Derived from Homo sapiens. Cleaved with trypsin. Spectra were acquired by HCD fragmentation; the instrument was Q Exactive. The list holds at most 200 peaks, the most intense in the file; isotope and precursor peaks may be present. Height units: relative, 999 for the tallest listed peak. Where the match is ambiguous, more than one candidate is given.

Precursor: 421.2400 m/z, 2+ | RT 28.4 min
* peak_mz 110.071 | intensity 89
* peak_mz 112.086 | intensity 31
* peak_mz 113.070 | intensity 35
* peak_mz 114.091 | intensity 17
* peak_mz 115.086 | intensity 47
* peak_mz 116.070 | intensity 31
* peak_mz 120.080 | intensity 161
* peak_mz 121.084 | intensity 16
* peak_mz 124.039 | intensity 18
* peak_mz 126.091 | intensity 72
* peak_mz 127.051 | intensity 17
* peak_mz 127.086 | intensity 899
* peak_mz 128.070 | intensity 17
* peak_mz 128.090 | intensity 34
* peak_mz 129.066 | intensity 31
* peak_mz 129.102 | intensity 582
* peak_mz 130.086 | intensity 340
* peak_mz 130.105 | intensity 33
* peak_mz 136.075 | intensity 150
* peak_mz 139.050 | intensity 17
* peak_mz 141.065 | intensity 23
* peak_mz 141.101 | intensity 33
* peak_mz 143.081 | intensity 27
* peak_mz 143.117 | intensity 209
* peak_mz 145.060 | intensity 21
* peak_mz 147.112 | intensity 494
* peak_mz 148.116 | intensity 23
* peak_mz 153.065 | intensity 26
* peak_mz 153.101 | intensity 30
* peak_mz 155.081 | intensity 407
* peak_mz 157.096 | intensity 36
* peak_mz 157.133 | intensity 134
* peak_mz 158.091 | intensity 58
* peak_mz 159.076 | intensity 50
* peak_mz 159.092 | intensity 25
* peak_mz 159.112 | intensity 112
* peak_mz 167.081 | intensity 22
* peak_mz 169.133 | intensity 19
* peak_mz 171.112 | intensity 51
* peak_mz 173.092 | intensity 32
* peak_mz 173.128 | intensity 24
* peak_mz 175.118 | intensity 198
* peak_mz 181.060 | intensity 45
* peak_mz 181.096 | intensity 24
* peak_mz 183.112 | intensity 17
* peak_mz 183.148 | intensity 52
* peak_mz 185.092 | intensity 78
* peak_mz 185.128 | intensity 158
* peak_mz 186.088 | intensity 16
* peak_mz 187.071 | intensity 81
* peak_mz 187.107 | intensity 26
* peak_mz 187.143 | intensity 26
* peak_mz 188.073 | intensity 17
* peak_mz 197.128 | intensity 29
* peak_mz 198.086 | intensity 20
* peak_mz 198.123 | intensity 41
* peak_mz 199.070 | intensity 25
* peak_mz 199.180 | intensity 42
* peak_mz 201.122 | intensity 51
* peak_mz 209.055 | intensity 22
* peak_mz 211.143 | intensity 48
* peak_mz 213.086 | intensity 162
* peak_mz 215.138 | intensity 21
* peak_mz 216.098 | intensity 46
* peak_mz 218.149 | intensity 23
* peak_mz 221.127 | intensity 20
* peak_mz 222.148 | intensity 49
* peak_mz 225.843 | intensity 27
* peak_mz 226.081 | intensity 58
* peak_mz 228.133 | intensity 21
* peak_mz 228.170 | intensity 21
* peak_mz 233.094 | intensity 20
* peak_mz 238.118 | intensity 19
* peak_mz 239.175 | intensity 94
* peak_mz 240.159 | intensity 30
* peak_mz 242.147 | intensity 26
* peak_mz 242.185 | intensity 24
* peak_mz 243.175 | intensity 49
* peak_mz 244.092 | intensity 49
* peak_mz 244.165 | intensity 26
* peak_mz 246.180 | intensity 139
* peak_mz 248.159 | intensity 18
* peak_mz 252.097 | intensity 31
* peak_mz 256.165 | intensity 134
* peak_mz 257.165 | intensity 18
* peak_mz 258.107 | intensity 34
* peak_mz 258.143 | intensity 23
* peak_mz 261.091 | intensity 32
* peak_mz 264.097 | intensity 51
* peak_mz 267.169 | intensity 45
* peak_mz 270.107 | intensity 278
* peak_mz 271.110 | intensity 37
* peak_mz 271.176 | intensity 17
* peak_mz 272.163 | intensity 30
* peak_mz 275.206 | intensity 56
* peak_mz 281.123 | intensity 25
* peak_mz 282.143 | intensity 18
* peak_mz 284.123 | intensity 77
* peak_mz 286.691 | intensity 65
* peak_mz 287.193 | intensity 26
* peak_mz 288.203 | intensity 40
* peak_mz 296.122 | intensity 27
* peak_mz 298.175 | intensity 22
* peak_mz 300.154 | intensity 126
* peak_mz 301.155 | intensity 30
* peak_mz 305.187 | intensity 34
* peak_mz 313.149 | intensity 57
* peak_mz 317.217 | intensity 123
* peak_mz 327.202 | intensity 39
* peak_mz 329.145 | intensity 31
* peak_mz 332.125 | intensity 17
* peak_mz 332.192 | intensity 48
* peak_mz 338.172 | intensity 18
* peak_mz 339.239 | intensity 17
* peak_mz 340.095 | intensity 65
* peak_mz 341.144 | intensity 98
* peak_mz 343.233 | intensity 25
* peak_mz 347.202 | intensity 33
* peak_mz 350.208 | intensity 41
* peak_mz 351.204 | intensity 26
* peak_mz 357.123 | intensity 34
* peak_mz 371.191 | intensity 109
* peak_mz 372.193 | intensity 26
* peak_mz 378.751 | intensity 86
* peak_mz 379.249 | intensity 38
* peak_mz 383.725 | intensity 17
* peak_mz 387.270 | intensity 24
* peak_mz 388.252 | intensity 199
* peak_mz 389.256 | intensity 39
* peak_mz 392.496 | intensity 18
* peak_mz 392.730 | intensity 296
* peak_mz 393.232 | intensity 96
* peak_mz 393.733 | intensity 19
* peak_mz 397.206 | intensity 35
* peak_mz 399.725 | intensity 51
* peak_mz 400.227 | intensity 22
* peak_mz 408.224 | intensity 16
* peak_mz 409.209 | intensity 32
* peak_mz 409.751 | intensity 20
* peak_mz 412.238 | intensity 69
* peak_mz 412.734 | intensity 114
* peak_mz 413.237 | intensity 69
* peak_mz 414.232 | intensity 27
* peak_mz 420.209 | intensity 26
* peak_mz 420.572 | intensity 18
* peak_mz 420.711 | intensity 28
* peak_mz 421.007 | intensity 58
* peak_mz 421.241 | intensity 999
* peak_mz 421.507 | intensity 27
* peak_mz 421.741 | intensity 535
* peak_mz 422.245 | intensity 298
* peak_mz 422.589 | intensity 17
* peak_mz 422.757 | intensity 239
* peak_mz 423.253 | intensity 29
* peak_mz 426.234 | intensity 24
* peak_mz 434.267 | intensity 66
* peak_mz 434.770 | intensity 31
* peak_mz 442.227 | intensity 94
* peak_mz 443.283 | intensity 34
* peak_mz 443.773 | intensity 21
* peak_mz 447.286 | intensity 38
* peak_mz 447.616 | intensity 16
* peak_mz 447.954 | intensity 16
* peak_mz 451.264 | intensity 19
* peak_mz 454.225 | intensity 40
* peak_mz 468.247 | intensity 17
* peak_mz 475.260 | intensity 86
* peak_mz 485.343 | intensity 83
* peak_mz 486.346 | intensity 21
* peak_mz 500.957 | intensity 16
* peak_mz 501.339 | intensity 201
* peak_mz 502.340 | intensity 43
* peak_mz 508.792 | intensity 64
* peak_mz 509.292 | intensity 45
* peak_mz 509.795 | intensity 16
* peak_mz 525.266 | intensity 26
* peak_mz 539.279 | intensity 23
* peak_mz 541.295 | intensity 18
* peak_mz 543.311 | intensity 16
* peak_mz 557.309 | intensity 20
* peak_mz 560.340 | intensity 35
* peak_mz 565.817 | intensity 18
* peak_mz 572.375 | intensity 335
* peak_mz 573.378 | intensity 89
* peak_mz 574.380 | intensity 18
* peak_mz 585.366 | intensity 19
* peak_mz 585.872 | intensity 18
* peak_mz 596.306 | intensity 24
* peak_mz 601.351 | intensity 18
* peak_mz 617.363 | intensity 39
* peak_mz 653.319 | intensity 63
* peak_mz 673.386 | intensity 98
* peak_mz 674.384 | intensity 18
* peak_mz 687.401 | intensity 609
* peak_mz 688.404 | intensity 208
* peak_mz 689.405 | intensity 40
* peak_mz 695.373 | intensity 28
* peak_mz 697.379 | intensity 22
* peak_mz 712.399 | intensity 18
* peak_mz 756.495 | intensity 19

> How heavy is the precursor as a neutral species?
840.465 Da, obtained as 2 × (m/z − 1.00728).

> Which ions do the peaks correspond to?
147.11 (y1) | 246.18 (y2) | 317.22 (y3) | 388.25 (y4) | 501.34 (y5) | 572.38 (y6) | 286.69 (y6^2+) | 687.40 (y7) | 392.73 (y8^2+) | 155.08 (b2) | 270.11 (b3) | 341.14 (b4) | 454.23 (b5) | 525.27 (b6) | 596.31 (b7) | 695.37 (b8) | 129.10 (y1-H2O) | 130.09 (y1-NH3) | 228.17 (y2-H2O) | 383.73 (y8-H2O^2+) | 252.10 (b3-H2O) | 127.09 (a2) | 313.15 (a4) | 426.23 (a5) | 412.24 (p-H2O^2+) | 421.24 (p^2+) | 115.09 (int AA-CO) | 143.08 (int AA) | 143.12 (int AV-CO) | 157.13 (int AL-CO) | 159.08 (int DA-CO) | 171.11 (int AV) | 185.09 (int PD-CO) | 185.13 (int AL) | 187.07 (int DA) | 213.09 (int PD) | 242.15 (int AAV) | 256.17 (int ALA) | 284.12 (int PDA) | 300.15 (int DAL) | 327.20 (int ALAA) | 371.19 (int DALA) | 397.21 (int PDAL) | 539.28 (int PDALAA) | 128.09 (a2 isotope) | 130.11 (y1-H2O isotope) | 148.12 (y1 isotope) | 188.07 (int DA isotope) | 257.17 (int ALA isotope) | 271.11 (b3 isotope) | 287.19 (y6^2+ isotope) | 301.16 (int DAL isotope) | 372.19 (int DALA isotope) | 389.26 (y4 isotope) | 393.23 (y8^2+ isotope) | 393.73 (y8^2+ 2nd isotope) | 421.74 (p^2+ isotope) | 422.25 (p^2+ 2nd isotope) | 502.34 (y5 isotope) | 573.38 (y6 isotope) | 574.38 (y6 2nd isotope) | 688.40 (y7 isotope) | 689.41 (y7 2nd isotope)

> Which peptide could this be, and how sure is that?
GPDALAAVK (prob. 0.99)

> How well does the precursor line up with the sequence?
The mass error is -6.0 ppm, as the calculated m/z is 421.2425.

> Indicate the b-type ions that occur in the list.
b2, b3, b4, b5, b6, b7 and b8.